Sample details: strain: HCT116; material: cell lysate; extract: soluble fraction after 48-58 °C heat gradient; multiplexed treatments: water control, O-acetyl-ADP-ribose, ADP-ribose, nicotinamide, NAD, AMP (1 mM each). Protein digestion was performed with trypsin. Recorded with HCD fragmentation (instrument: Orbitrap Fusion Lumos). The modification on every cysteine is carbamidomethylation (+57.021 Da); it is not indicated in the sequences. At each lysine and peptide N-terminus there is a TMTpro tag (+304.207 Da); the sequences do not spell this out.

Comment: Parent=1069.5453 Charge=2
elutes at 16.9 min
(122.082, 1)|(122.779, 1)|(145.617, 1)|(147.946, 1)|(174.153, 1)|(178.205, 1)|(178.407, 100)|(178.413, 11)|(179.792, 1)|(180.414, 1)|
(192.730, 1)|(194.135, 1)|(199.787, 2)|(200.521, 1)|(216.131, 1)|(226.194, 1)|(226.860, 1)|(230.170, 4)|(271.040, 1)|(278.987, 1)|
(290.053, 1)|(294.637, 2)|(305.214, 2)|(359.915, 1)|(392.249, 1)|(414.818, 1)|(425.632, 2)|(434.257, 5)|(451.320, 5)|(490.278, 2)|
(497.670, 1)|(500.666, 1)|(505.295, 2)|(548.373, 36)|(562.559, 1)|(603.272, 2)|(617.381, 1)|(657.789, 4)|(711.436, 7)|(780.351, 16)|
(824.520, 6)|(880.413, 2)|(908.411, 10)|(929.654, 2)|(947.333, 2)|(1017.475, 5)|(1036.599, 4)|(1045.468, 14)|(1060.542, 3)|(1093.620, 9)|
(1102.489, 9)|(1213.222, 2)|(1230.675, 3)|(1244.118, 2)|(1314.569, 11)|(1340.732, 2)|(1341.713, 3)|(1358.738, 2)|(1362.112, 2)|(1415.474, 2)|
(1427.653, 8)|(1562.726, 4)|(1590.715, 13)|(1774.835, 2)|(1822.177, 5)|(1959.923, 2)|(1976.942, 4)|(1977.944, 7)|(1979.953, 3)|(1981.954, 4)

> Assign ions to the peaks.
451.320 [y1], 548.373 [y2], 711.436 [y3], 824.520 [y4], 1036.599 [y6], 1093.620 [y7], 1230.675 [y8], 1358.738 [y9], 434.257 [b1], 505.295 [b2], 780.351 [b4], 908.411 [b5], 1045.468 [b6], 1102.489 [b7], 1314.569 [b9], 657.789 [b9++], 1427.653 [b10], 1590.715 [b11], 1340.732 [y9-H2O], 1341.713 [y9-NH3], 880.413 [a5], 1017.475 [a6], 1562.726 [a11], 1060.542 [precursor-H2O++], 305.214 [tag ion]

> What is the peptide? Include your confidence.
EACDQHGPDLYPK
Confidence: high

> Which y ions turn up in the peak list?
y1, y2, y3, y4, y6, y7, y8 and y9.